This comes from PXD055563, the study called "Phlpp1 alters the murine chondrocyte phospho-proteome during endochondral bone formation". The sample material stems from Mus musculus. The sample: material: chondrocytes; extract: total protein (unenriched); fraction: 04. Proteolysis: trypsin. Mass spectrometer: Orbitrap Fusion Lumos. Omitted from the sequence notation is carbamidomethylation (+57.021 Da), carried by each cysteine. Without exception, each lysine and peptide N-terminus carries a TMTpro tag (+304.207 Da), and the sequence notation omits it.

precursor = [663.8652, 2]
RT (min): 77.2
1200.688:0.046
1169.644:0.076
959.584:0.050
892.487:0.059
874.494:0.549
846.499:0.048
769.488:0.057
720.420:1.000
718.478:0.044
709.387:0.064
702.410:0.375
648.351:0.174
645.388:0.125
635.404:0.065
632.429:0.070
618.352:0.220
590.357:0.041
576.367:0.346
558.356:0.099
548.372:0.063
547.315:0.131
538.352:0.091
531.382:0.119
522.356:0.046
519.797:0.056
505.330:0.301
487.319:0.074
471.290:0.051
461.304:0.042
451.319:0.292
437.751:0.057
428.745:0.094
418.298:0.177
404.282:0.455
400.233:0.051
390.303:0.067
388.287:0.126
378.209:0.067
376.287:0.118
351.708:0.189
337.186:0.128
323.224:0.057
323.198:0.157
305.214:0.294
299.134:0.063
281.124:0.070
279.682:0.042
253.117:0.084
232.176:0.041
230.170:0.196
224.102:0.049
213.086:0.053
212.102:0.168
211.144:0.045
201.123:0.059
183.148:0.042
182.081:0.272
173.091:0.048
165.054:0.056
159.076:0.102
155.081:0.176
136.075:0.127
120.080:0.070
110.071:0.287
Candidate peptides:
1) VTASGPGLSAY - 0.99
Modified residues: only the fixed ones
Precursor mass error: +0.5 ppm
Matched intensity: 56%
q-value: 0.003
Protein match: Filamin-B (Flnb, Q80X90)
Residues: 1520-1530
Observed mass: 1325.716 Da
Specificity: one end was not made by the enzyme
Peak labels:
- 720.420: b5
- 874.494: b7
- 404.282: b1
- 702.410: b5-18
- 576.367: b3
- 505.330: b2
- 305.214: cleaved tag
- 182.081: y1
- 155.081: internal-GP
- 212.102: internal-GPG
- 136.075: immonium Y
- 645.388: b4-18
- 376.287: a1
- 159.076: internal-AS
- 558.356: b3-18
- 253.117: y2
- 487.319: b2-18
- 548.372: a3
- 299.134: internal-SGPG
- 201.123: internal-LS
- 173.091: internal-TA
- 846.499: a7